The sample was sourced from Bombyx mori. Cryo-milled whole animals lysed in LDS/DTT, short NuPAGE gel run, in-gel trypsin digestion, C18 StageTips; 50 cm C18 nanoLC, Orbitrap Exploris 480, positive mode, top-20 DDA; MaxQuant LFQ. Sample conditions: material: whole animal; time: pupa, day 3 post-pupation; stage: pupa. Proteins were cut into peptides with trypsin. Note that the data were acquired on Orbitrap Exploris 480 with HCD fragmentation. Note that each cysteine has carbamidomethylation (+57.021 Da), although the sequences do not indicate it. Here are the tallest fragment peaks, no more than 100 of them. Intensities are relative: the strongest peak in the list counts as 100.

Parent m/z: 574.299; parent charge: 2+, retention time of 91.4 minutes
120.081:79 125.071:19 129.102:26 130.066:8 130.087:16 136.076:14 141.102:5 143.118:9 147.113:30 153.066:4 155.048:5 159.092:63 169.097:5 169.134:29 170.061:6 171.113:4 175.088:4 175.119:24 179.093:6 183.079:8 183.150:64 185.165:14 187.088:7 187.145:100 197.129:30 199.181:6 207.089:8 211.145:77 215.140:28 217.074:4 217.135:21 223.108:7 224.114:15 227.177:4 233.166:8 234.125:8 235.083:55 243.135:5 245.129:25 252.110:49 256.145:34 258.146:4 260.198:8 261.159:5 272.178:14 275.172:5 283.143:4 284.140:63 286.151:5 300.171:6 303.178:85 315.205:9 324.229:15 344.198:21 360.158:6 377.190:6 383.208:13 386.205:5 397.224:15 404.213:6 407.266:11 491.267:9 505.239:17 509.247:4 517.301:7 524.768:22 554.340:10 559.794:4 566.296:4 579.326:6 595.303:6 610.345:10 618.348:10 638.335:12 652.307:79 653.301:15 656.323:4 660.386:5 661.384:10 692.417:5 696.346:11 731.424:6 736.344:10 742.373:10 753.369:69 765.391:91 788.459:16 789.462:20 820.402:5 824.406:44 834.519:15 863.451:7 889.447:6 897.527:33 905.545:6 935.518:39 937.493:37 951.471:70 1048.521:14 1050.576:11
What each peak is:
175.12	y1 +R
303.18	y2 +Q
505.24	y4 +SD
652.31	y5 +F
765.39	y6 +I
951.47	y7 +W
1048.52	y8 +P
524.77	y8²⁺
197.13	b2 +VP
383.21	b3 +W
286.15	y2-NH3
169.13	a2
397.22	internal-PWI
120.08	immonium F
159.09	immonium W
Top candidate: VPWIFSDQR - 0.99
Mods: none; Formula: C54H78N14O14; Calculated monoisotopic mass: 1146.5822 Da; Intensity explained: 32%; Bond coverage: 7 of 8; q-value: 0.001; Observed mass: 1146.583 Da; Termini: one end was not made by the enzyme; Residues whose order the peaks leave open: S6-D7